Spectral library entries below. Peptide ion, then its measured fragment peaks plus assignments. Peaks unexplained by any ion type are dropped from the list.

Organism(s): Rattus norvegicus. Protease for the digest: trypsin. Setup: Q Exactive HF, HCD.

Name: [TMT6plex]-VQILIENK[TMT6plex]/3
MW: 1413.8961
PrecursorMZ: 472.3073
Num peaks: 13
101.072 76 Q immonium
102.056 137 E immonium
230.171 668 intact tag
329.240 122 b1
376.276 557 y1
457.297 725 b2
490.318 530 y2
542.387 142 a3
570.382 999 b3
601.350 155 y3-H2O
619.363 609 y3
683.467 648 b4
732.447 273 y4
Confidence: 90%
Runners-up: [TMT6plex]-VQILLENK[TMT6plex], 5%